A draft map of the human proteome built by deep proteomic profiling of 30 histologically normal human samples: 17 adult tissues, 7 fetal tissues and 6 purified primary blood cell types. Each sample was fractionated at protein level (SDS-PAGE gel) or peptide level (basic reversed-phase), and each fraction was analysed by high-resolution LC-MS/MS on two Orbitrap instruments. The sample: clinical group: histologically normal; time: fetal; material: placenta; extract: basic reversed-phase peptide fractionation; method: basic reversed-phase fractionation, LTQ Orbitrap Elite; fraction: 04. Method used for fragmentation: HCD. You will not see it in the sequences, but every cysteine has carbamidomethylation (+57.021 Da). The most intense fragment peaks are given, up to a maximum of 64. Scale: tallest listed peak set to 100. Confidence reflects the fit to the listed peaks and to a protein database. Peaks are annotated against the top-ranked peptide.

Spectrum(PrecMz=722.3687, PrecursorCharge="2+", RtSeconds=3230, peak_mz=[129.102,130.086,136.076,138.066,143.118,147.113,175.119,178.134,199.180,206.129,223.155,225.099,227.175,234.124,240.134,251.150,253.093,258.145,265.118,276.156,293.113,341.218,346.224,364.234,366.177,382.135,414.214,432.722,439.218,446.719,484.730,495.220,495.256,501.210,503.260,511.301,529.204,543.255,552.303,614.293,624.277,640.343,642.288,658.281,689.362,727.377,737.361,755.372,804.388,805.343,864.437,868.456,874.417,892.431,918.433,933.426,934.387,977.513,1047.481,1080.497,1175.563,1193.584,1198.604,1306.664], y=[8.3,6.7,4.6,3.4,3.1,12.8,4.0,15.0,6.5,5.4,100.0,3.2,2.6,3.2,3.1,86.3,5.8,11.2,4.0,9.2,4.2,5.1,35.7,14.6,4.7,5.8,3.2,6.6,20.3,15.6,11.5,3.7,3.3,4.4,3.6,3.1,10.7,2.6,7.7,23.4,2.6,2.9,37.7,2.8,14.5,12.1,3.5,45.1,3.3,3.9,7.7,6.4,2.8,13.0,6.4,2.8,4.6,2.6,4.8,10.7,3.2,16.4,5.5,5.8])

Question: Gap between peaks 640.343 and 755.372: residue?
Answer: The distance between the peaks is 115.029, which fits the residue mass of aspartate (D), 115.027.

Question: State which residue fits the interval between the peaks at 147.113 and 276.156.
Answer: Peak-to-peak difference 129.043; matches glutamate (E), residue mass 129.043.

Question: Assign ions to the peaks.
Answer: 223.155 a2, 251.150 b2, 755.372 b6, 346.224 b3-H2O, 439.218 y3, 1193.584 y9, 446.719 b7²⁺, 364.234 b3, 689.362 y5, 892.431 b7, 147.113 y1, 727.377 a6, 258.145 y2-H2O, 529.204 internal FEDH, 1080.497 y8, 276.156 y2, 129.102 y1-H2O, 864.437 a7, 552.303 y4, 130.086 y1-NH3, 199.180 internal LI-CO, 253.093 internal DH, 1306.664 y10, 382.135 internal EDH, 366.177 internal DHI, 136.076 imm Y, 293.113 internal YE, 265.118 internal YE-CO, 495.220 internal EDHI, 503.260 b8²⁺, 737.361 b6-H2O, 804.388 y6, 414.214 internal HIY, 225.099 internal DH-CO, 1175.563 y9-H2O, 511.301 b4, 640.343 b5, 933.426 y7, 874.417 b7-H2O, 227.175 internal LI, 543.255 internal HIYE

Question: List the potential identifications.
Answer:
* HLIFEDHIYEK (confident)